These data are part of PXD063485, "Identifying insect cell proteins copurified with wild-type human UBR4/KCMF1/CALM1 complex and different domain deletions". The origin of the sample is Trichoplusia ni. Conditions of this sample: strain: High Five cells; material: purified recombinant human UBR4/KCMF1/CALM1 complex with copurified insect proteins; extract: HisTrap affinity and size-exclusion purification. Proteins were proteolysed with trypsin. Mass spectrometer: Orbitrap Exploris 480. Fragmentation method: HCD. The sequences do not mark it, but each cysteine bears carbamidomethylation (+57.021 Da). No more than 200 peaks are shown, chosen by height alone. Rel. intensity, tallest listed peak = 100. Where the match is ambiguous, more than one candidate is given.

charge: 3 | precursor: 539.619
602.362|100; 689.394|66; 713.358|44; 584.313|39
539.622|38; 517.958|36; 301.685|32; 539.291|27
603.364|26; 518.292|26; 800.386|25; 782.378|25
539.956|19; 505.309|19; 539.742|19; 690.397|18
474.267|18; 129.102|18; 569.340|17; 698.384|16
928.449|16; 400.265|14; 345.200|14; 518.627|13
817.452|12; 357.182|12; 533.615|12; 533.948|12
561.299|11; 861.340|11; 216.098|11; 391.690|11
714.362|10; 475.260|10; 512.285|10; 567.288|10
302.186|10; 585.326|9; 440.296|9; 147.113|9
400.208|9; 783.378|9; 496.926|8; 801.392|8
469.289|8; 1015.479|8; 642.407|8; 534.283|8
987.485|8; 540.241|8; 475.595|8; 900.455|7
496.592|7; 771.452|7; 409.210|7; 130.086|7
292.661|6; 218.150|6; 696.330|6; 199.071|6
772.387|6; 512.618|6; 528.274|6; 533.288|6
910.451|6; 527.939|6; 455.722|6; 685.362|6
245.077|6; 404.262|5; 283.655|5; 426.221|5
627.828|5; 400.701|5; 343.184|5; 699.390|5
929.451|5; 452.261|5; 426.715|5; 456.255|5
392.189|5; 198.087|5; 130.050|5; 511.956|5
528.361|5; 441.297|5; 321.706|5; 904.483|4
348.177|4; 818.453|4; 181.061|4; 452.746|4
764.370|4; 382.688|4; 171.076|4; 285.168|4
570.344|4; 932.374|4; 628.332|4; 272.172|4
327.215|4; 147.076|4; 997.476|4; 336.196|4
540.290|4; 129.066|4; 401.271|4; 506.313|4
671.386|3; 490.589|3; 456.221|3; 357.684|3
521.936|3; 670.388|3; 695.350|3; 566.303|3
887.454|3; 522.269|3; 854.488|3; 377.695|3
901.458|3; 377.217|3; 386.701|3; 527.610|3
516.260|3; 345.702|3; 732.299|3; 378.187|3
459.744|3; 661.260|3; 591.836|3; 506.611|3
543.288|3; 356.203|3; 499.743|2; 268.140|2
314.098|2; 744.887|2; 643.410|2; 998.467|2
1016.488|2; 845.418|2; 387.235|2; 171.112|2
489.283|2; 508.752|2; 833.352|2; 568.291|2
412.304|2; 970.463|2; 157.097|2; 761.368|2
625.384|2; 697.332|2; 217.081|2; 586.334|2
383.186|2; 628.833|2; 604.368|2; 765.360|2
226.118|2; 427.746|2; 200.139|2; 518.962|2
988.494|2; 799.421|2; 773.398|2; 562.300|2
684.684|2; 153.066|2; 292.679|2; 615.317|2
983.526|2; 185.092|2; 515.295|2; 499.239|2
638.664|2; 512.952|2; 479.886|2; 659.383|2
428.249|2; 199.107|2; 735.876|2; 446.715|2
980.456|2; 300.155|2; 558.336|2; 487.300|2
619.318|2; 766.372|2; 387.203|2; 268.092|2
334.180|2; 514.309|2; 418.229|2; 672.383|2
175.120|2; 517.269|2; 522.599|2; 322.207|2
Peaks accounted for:
- y1 +K, 147.113
- y3 +TR, 404.262
- y4 +T, 505.309
- y5 +P, 602.362
- y5^2, 301.685
- y6 +S, 689.394
- y6^2, 345.200
- y7 +Q, 817.452
- y8 +S, 904.483
- y8^2, 452.746
- y13^2, 744.887
- b2 +QR, 285.168
- b3 +A, 356.203
- b4 +L, 469.289
- b5 +D, 584.313
- b5^2, 292.661
- b6 +E, 713.358
- b6^2, 357.182
- b7 +S, 800.386
- b7^2, 400.701
- b8 +Q, 928.449
- b9 +S, 1015.479
- b13^2, 735.876
- y1-H2O, 129.102
- y1-NH3, 130.086
- y3-NH3, 387.235
- y4-H2O, 487.300
- y5-H2O^2, 292.679
- y6-H2O, 671.386
- y6-H2O^2, 336.196
- y8-NH3, 887.454
- y9-NH3^2, 508.752
- b2-NH3, 268.140
- b4-NH3, 452.261
- b5-H2O, 566.303
- b5-NH3, 567.288
- b5-H2O^2, 283.655
- b6-H2O, 695.350
- b6-NH3, 696.330
- b6-H2O^2, 348.177
- b7-H2O, 782.378
- b7-H2O^2, 391.690
- b8-H2O^2, 455.722
- b9-H2O, 997.476
- b9-H2O^2, 499.239
- a6, 685.362
- a8, 900.455
- a9, 987.485
- parent-H2O^3, 533.615
- int(SP-CO), 157.097
- int(PT-CO), 171.112
- int(SP), 185.092
- int(SQ-H2O), 198.087
- int(ES-H2O), 199.071
- int(PT), 199.107
- int(SQ), 216.098
- int(ES), 217.081
- int(DE), 245.077
- int(ALD), 300.155
- int(RALD), 456.255
- y5^2 13C, 302.186
- y6^2 13C, 345.702
- b6^2 13C, 357.684
- b7-H2O^2 13C, 392.189
- b8-H2O^2 13C, 456.221
- y4 13C, 506.313
- parent-H2O^3 13C, 533.948
- parent-H2O^3 13C2, 534.283
- b5-NH3 13C, 568.291
- y5 13C, 603.364
- y5 13C2, 604.368
- y6 13C, 690.397
- b6-NH3 13C, 697.332
- b6 13C, 714.362
- b7-H2O 13C, 783.378
- b7 13C, 801.392
- y7 13C, 818.453
- a8 13C, 901.458
- b8 13C, 929.451
- a9 13C, 988.494
- b9 13C, 1016.488
Proposed peptides:
1. QRALDESQSPTTRK, probability 99%
Mods: none
Elemental formula: C65H113N23O25
Monoisotopic mass: 1615.8278 Da
Bonds covered: 12 of 13
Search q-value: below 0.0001
Protein match: Protein 4.1 homolog isoform X1 (LOC113494423, A0A7E5VJS5)
Position in protein: 560-573
Species: Trichoplusia ni
Order not shown by the fragments: T12-R13